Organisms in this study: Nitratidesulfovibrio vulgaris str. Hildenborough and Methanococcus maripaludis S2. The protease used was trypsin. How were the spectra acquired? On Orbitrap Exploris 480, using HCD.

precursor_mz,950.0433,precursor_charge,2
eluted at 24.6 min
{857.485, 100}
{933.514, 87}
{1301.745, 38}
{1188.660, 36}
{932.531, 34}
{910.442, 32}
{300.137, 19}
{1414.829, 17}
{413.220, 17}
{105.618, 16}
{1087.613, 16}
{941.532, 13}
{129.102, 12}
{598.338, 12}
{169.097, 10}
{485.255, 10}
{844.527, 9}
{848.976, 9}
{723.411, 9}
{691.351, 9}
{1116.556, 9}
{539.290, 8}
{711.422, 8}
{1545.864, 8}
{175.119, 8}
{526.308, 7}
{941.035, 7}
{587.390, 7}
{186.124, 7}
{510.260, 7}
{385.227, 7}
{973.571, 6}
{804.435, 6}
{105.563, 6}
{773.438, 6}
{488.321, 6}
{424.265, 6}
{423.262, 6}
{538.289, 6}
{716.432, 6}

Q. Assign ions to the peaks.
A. 175.119 y1 +R; 488.321 y4 +SLI; 587.390 y5 +V; 716.432 y6 +E; 844.527 y7 +K; 973.571 y8 +E; 1087.613 y9 +N; 1188.660 y10 +T; 1301.745 y11 +L; 1414.829 y12 +I; 1545.864 y13 +M; 773.438 y13++; 857.485 y15++ +PA; 186.124 b2 +GK; 485.255 b5 +PAM; 598.338 b6 +I; 711.422 b7 +L; 848.976 y15-NH3++; 169.097 b2-NH3; 941.035 prec-H2O++; 941.532 prec-NH3++; 300.137 internal-PAM; 413.220 internal-PAMI; 526.308 internal-PAMIL

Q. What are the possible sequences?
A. GKPAMILTNEKEVSLIR 0.99

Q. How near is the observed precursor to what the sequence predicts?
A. Theoretical m/z 950.0402; mass error +3.2 ppm.